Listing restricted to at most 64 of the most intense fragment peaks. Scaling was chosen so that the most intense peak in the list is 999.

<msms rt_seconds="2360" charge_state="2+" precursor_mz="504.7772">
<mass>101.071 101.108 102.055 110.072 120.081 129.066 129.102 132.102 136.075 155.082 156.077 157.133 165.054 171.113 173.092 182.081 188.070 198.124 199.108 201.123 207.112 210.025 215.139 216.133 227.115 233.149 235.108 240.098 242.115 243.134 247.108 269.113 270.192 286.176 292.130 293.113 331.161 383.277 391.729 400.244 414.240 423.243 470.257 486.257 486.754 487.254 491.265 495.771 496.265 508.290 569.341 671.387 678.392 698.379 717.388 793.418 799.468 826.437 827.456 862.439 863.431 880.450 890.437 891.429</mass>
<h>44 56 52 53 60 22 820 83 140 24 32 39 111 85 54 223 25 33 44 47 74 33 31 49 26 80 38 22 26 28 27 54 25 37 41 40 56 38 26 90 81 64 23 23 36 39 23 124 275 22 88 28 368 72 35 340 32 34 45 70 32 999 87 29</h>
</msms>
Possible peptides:
1. KSDGIRGLY (confidence 50%)
2. KSDGLRGLY (confidence 50%)
The I/L forms fit the peaks equally well.
Precursor neutral mass: 1007.540 Da
Assignments (best match): 101.108 is a1; 136.075 is imm. Y; 171.113 is int(GI); 182.081 is y1; 198.124 is b2-H2O; 199.108 is b2-NH3; 216.133 is b2; 270.192 is int(IR); 331.161 is b3; 414.240 is b8²⁺; 491.265 is y4-NH3; 495.771 is p-H2O²⁺; 496.265 is p-NH3²⁺; 508.290 is y4; 678.392 is y6; 793.418 is y7; 862.439 is y8-H2O; 863.431 is y8-NH3; 880.450 is y8

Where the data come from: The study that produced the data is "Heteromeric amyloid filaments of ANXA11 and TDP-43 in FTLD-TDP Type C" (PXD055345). The sample is from Homo sapiens. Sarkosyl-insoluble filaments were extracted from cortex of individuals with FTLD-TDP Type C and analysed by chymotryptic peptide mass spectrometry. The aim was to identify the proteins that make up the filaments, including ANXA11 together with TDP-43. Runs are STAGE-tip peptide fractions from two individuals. Recorded for this sample: material: prefrontal cortex, sarkosyl-insoluble filament extract; clinical group: FTLD-TDP type C; extract: sarkosyl-insoluble, chymotrypsin digest; fraction: 1. Enzymatic digestion was performed using chymotrypsin. The mass spectrometer used was Q Exactive Plus, with HCD as the fragmentation method.